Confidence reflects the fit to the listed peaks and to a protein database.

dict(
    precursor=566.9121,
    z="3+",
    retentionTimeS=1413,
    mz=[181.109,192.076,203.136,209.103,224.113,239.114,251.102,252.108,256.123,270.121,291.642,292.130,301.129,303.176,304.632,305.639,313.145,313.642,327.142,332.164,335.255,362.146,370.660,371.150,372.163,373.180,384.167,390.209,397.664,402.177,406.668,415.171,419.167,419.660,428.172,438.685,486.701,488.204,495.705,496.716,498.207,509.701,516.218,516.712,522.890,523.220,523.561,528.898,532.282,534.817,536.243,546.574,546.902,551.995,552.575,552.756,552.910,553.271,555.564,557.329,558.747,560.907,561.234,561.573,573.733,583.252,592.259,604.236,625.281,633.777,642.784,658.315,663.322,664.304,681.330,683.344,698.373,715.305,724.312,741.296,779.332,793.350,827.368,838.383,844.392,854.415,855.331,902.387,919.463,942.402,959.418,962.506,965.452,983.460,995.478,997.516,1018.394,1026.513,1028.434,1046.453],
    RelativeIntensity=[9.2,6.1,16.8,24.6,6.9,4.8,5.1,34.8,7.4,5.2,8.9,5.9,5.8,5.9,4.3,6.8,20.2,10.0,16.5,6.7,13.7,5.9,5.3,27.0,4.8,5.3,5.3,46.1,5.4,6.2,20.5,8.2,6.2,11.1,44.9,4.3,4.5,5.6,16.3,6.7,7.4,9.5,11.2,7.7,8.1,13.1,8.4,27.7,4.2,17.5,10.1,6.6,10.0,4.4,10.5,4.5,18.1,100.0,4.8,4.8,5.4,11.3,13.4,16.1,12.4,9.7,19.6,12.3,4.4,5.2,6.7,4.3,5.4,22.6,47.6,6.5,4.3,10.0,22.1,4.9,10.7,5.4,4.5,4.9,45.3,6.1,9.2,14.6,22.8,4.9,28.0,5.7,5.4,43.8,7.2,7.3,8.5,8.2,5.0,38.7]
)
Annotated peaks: 303.176 y2+ +QR | 390.209 y3+ +S | 553.271 y4+ +Y | 681.330 y5+ +Q | 844.392 y6+ +Y | 959.418 y7+ +D | 1046.453 y8+ +S | 592.259 y9++ +H | 642.784 y10++ +T | 724.312 y11++ +Y | 528.898 y12+++ +H | 252.108 b2+ +[+43.0058]-AH | 415.171 b3+ +Y | 516.218 b4+ +T | 327.142 b5++ +H | 370.660 b6++ +S | 855.331 b7+ +D | 428.172 b7++ | 1018.394 b8+ +Y | 509.701 b8++ | 573.733 b9++ +Q | 373.180 y3-NH3+ | 536.243 y4-NH3+ | 663.322 y5-H2O+ | 664.304 y5-NH3+ | 332.164 y5-H2O++ | 827.368 y6-NH3+ | 1028.434 y8-H2O+ | 583.252 y9-H2O++ | 633.777 y10-H2O++ | 715.305 y11-H2O++ | 498.207 b4-H2O+ | 419.167 b7-H2O++ | 224.113 a2+ | 560.907 prec-H2O+++ | 561.234 prec-NH3+++ | 239.114 int. TH | 251.102 int. YS | 292.130 int. YQ | 301.129 int. HY | 384.167 int. HYT-H2O | 402.177 int. HYT | 561.573 prec-NH3+++ isotope
Possible peptides: {"[+43.0058]-AHYTHSDYQYSQR": "firm"}
PTMs: carbamylation on the N-terminus | Elemental formula: C73H99N23O25 | Theoretical neutral mass: 1697.7182 Da | Intensity explained: 57% | Backbone bonds with an ion: 11 of 12 | From protein: Plakophilin-2 (PKP2, Q99959) | Taxon: Homo sapiens | Observed mass: 1697.714 Da

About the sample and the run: Organism: Homo sapiens. The sample: strain: BT-474; material: cultured breast cancer cells; extract: full proteome, hydrophilic strong anion exchange fractionation; fraction: 19. Digest: trypsin. Fragmentation method: HCD.